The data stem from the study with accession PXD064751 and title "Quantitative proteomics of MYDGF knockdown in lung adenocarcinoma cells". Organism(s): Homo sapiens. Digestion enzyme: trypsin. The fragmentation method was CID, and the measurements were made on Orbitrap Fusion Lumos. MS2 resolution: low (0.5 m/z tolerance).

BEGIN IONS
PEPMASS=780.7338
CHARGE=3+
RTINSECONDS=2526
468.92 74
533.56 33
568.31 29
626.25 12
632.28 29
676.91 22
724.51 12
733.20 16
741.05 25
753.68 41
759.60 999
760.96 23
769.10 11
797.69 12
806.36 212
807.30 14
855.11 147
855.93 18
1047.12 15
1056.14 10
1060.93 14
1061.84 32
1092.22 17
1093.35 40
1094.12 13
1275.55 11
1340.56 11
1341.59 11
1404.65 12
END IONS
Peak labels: 855.11 is b10 2+ | 468.92 is b4 2+ | 533.56 is b5 2+ | 632.28 is y4 | 741.05 is b8 2+ | 676.91 is b7 2+ | 1404.65 is y10 | 1275.55 is y9
Interpretation: (+229.16)-SFK(+229.16)DEWTQLDM(+15.99)FYR
P(correct): 99%
Mods: a TMT 6/10/11-plex tag on the N-terminus, a TMT 6/10/11-plex tag on K3 and oxidation on M11; Elemental formula: C102[13C]8H160N22[15N]2O30S; Matched intensity: 18%; Backbone bonds with an ion: 5 of 13; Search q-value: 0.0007; From protein: L-aminoadipate-semialdehyde dehydrogenase-phosphopantetheinyl transferase (AASDHPPT, Q9NRN7); Position in protein: 162-175; Species: Homo sapiens; Stretches of unproven order: S1-D4, W6-T7, L9-D10, M11-R14